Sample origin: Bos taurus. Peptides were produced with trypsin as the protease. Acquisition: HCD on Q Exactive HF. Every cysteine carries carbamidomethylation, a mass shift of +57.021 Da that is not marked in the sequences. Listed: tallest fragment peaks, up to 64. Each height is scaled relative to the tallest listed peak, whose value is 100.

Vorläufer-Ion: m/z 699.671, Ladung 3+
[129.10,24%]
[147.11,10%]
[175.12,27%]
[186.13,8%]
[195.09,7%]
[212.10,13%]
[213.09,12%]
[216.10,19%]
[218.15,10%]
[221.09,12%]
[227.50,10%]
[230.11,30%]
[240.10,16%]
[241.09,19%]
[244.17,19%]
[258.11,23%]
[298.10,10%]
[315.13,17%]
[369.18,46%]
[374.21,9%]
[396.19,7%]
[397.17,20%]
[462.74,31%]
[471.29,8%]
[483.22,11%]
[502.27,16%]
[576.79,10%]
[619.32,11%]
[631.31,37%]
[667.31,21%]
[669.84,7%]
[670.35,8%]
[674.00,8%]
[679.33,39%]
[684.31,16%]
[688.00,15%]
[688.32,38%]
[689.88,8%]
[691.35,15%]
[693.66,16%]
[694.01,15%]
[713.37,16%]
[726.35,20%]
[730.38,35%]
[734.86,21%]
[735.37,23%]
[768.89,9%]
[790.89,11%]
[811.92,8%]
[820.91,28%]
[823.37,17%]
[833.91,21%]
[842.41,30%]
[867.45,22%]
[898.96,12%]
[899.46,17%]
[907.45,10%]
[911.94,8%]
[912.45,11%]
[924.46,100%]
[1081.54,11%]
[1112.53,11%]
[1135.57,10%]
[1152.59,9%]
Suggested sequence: QEGVSQSTQAR[Deamidated]GHVEQAQR
ID confidence: 90%
Modifications: citrullination on R11
Explained intensity: 60%
Source protein: Cornulin (CRNN, A0A3Q1M0A1)
Location: 176-194
Measured neutral mass: 2095.991 Da
Stretches of unproven order: Q1-E2, S5-Q6, T8-Q9, A17-Q18
Annotation:
* 175.12 = y1
* 195.09 = int. GH
* 230.11 = a2
* 240.10 = b2-18
* 241.09 = b2-17
* 258.11 = b2
* 298.10 = b3-17
* 315.13 = b3
* 374.21 = y3
* 396.19 = b4-18
* 397.17 = b4-17
* 462.74 = y8(2+)
* 483.22 = b5-18
* 502.27 = y4
* 576.79 = y10(2+)
* 631.31 = y5
* 684.31 = b13(2+)
* 691.35 = y12(2+)
* 693.66 = prec-18(3+)
* 694.01 = prec-17(3+)
* 713.37 = y6-17
* 726.35 = y13-17(2+)
* 730.38 = y6
* 734.86 = y13(2+)
* 735.37 = y13(2+) isotope
* 833.91 = y15-17(2+)
* 842.41 = y15(2+)
* 867.45 = y7
* 907.45 = y8-17
* 911.94 = y17-17(2+)
* 912.45 = y17-17(2+) isotope
* 924.46 = y8
* 1081.54 = y9
* 1135.57 = y10-17
* 1152.59 = y10